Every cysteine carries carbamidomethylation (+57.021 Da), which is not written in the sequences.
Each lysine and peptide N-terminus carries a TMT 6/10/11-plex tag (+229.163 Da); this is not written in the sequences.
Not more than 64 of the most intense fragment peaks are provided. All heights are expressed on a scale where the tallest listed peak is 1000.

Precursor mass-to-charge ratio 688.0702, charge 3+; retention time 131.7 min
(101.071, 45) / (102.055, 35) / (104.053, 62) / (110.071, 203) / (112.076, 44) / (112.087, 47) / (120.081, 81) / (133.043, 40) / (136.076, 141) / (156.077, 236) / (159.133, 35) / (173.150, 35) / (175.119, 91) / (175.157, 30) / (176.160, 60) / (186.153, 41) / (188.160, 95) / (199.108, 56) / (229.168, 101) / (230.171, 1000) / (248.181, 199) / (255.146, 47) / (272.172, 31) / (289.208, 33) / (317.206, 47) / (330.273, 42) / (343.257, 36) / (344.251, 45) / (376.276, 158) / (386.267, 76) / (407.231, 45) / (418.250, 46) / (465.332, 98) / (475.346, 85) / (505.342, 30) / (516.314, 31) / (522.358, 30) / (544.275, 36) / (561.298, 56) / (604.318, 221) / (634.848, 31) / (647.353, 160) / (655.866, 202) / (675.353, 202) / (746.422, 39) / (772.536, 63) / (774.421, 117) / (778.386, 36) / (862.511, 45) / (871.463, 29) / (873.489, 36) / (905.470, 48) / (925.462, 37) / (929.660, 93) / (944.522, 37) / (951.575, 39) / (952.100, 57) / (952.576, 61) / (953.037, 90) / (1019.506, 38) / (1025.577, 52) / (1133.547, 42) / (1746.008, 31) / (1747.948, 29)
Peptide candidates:
1. STADAVMNNPKVK 99%
PTMs: only the fixed ones
Calculated mass: 2061.1861 Da
Explained intensity: 44%
Backbone bonds with an ion: 10 of 12
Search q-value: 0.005
Organism: Bos taurus
Measured neutral mass: 2061.189 Da
Cleavage: one end was not made by the enzyme
Fragment annotation:
  104.053 immonium M
  230.171 intact tag
  289.208 a1
  317.206 b1
  376.276 y1
  418.250 b2
  465.332 y4 2+
  475.346 y2
  522.358 y5 2+
  604.318 b4
  675.353 b5
  746.422 a6
  774.421 b6
  905.470 b7
  929.660 y4
  1019.506 b8
  1133.547 b9
  1746.008 y12

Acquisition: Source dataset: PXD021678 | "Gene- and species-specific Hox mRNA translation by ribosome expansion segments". Species sampled: Mus musculus. Sample details: strain: C3H/10T1/2; material: cell lysate; extract: 4xS1m aptamer RNA pulldown, RNase A eluate. Enzyme: trypsin. Acquisition details: instrument LTQ Orbitrap Elite, fragmentation HCD.